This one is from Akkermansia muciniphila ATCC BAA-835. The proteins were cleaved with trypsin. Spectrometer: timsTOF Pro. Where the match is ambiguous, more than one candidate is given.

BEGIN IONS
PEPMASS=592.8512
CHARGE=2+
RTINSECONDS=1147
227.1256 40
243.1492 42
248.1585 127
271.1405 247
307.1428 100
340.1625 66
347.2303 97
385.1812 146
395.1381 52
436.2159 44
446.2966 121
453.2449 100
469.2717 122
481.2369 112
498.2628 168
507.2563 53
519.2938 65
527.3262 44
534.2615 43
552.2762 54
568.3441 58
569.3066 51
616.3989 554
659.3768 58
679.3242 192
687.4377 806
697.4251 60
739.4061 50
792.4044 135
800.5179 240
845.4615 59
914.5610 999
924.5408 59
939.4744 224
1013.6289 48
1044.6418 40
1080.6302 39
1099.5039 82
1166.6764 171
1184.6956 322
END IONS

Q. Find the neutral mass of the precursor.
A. The value is 1183.688 Da, the product of (m/z − 1.00728) and 2.

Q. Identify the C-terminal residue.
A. Residue: lysine (K).

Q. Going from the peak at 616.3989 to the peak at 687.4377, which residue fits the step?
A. It works out to 71.0388, which fits alanine (A) (residue mass 71.0371).

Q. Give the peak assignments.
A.
248.1585  y2 +TK
347.2303  y3 +V
446.2966  y4 +V
616.3989  y6 +GL
687.4377  y7 +A
800.5179  y8 +L
914.5610  y9 +N
1013.6289  y10 +V
271.1405  b3 +NGV
385.1812  b4 +N
498.2628  b5 +L
569.3066  b6 +A
739.4061  b8 +GL
481.2369  b5-NH3
552.2762  b6-NH3
243.1492  a3
1184.6956  p

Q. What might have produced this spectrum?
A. {"NGVNLAGLVVTK": "firm"}

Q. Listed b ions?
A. b3, b4, b5, b6 and b8.

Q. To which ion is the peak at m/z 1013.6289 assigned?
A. m/z 1013.6289 is labelled y10, which refers to the last 10 residues (VNLAGLVVTK), charge 1+.

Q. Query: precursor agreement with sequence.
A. Theoretical m/z 592.8535; mass error -3.9 ppm.